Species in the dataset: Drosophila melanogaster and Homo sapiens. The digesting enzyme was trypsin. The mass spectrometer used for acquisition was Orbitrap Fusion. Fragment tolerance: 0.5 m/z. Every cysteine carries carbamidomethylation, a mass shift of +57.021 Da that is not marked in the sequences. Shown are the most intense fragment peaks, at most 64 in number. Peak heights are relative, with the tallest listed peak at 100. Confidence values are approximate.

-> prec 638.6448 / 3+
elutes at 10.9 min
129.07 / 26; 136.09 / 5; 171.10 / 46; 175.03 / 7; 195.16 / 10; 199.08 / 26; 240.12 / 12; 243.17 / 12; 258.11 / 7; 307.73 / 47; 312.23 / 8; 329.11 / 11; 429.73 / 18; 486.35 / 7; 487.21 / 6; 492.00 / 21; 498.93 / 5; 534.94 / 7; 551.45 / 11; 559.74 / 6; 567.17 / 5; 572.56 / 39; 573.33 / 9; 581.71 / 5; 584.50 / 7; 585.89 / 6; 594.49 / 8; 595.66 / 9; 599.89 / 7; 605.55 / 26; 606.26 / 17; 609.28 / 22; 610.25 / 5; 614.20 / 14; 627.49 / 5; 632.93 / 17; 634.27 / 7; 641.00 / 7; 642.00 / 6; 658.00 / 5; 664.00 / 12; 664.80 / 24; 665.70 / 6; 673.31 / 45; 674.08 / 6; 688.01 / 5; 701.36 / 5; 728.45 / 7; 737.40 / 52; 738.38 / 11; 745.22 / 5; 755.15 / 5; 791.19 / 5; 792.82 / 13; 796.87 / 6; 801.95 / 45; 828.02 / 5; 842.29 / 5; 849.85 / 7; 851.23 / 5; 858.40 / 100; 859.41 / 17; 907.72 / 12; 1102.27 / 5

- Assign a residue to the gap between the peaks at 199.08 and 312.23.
  The residue mass of leucine or isoleucine (L/I) is 113.08, which matches the gap of 113.15.

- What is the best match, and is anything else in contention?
  1. VVLEKQDEDEDERPGR, 99%

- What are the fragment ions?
  171.10 (a2), 175.03 (y1), 199.08 (b2), 243.17 (y4++), 307.73 (y5++), 312.23 (b3), 329.11 (y3), 429.73 (y7++), 492.00 (y12+++), 551.45 (b5-H2O or y9++), 572.56 (y14+++), 609.28 (y10++), 614.20 (y5), 632.93 (precursor-H2O+++), 673.31 (y11++), 737.40 (y12++), 801.95 (y13++), 858.40 (y7 or y14++), 907.72 (y15++), 1102.27 (y9)

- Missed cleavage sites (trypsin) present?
  1 in total, after K5.